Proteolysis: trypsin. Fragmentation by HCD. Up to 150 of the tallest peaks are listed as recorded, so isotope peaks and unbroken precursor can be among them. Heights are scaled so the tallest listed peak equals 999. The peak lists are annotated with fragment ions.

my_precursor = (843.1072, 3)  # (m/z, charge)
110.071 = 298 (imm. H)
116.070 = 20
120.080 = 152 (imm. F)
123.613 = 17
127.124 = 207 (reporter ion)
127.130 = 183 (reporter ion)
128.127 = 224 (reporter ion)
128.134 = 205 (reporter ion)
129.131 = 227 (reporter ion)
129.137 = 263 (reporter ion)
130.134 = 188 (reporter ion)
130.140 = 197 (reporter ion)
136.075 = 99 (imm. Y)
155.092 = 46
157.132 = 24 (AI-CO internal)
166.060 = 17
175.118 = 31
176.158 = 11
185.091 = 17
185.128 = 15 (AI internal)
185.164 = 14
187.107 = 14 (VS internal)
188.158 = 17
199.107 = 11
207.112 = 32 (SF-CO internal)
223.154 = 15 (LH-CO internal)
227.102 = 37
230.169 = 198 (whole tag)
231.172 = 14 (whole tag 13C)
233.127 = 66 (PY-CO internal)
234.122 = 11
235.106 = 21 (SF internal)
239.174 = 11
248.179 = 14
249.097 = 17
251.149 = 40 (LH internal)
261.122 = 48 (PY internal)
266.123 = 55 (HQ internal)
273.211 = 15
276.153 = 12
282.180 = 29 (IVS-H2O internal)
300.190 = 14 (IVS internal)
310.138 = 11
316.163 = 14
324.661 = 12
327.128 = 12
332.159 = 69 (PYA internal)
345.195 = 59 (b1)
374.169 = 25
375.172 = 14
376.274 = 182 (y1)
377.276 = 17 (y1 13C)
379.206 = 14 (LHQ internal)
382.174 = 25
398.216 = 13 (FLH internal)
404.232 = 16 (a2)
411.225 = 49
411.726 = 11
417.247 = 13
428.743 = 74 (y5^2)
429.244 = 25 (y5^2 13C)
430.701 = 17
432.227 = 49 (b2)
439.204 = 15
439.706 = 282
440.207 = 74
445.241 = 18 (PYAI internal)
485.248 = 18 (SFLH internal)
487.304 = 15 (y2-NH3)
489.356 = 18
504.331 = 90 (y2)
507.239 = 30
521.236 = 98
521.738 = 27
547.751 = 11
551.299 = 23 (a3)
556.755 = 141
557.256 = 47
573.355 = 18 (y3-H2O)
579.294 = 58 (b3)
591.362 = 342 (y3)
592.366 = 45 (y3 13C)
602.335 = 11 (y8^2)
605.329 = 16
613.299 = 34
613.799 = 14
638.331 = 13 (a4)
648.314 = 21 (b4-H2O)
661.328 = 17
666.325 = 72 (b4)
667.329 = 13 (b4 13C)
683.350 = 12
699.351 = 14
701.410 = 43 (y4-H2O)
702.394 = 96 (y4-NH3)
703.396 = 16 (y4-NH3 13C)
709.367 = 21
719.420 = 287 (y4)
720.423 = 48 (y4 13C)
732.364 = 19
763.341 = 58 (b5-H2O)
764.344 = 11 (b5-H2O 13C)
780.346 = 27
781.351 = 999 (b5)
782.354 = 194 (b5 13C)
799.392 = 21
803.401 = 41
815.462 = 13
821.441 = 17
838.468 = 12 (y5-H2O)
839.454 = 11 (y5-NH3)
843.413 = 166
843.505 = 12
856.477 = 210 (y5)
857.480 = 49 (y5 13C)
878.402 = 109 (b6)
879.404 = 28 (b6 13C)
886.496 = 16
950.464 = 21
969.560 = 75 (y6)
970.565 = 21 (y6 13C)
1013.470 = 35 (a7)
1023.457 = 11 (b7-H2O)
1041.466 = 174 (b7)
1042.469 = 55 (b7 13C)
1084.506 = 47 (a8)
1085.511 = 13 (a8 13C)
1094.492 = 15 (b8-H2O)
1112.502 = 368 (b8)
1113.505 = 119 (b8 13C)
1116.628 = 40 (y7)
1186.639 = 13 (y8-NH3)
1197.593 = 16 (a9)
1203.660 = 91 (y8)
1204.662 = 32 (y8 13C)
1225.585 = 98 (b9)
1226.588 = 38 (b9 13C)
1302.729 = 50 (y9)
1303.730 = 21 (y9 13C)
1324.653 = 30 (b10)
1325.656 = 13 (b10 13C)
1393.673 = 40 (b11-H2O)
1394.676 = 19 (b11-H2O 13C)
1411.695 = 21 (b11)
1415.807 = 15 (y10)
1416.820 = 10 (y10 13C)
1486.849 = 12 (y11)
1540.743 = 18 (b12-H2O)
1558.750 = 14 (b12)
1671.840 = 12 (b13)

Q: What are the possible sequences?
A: [TMT6plex]-DSFSDPYAIVSFLHQSQK[TMT6plex]
Probability: 99%

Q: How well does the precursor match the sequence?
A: The calculated value is m/z 843.1126, and the resulting error is -6.4 ppm.

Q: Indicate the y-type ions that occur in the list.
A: y1, y2, y3, y4, y5, y6, y7, y8, y9, y10 and y11.

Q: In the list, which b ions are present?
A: b1, b2, b3, b4, b5, b6, b7, b8, b9, b10, b11, b12 and b13.